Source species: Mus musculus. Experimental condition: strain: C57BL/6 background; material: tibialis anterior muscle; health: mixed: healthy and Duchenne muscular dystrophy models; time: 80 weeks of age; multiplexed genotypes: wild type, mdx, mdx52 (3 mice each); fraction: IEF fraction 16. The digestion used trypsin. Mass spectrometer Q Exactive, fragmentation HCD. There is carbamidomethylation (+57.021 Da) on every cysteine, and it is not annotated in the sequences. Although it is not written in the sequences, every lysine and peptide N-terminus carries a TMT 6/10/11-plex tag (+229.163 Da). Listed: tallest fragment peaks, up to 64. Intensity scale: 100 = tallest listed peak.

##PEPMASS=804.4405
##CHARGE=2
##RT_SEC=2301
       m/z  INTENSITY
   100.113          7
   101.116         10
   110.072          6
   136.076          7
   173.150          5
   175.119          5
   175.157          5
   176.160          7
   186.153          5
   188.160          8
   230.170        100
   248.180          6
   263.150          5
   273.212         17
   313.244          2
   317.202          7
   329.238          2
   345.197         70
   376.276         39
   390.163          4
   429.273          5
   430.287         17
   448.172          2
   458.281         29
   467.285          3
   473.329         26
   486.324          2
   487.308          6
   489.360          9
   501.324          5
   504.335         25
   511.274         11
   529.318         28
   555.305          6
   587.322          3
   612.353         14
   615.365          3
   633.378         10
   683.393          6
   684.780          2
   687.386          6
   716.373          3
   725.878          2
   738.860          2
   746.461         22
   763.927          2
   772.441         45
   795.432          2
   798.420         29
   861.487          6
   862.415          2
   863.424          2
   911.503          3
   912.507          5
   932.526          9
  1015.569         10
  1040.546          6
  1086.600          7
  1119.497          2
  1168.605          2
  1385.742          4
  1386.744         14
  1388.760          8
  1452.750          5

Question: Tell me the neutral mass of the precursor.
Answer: The calculation (m/z − 1.00728) × 2 returns 1606.866 Da.

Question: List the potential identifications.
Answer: DLAM(ox)ADLEQK [0.99]

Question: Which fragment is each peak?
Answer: 230.170: intact tag, 317.202: a1, 345.197: b1, 376.276: y1, 430.287: a2, 458.281: b2, 486.324: y2-H2O, 487.308: y2-NH3, 501.324: a3, 504.335: y2, 529.318: b3, 612.353: b4-CH4SO, 615.365: y3-H2O, 633.378: y3, 683.393: b5-CH4SO, 746.461: y4, 772.441: p-CH4SO 2+, 795.432: p-H2O 2+, 798.420: b6-CH4SO, 861.487: y5, 862.415: b6, 863.424: b6 13C, 911.503: b7-CH4SO, 932.526: y6, 1015.569: y7-CH4SO, 1040.546: b8-CH4SO, 1086.600: y8-CH4SO, 1168.605: b9-CH4SO

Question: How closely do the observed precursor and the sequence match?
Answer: Computed m/z 804.4394, giving +1.4 ppm error.